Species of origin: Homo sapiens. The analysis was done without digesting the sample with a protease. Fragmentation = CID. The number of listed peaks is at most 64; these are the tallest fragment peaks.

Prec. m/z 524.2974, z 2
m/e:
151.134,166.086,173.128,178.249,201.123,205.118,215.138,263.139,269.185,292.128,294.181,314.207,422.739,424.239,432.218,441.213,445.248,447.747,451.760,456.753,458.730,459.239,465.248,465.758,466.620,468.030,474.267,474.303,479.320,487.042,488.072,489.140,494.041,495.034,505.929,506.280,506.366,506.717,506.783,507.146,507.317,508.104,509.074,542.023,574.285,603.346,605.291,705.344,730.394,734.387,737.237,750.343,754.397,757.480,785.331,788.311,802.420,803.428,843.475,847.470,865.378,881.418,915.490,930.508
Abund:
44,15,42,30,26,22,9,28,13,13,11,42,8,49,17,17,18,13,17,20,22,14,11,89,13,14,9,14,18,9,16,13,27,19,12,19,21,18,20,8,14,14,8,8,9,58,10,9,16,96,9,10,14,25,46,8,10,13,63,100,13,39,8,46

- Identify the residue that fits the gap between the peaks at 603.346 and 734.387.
  Gap of 131.041 observed, consistent with residue mass 131.040 for methionine (M).

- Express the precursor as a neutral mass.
  M = (m/z − 1.00728) × 2 = 1046.580 Da.

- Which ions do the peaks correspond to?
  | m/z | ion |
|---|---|
| 205.12 | y2 |
| 474.30 | y4 |
| 603.35 | y5 |
| 734.39 | y6 |
| 847.47 | y7 |
| 424.24 | y7(2+) |
| 201.12 | b2 |
| 314.21 | b3 |
| 445.25 | b4 |
| 574.29 | b5 |
| 730.39 | b6 |
| 843.48 | b7 |
| 930.51 | b8 |
| 465.76 | b8(2+) |
| 456.75 | b8-H2O(2+) |
| 173.13 | a2 |

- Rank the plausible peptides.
  SLLMERLSV (99%)

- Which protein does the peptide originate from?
  Tubulin alpha-1A chain (TUBA1A, Q71U36), residues 151 to 159 (shared; other genes: 5).

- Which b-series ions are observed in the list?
  b2, b3, b4, b5, b6, b7 and b8.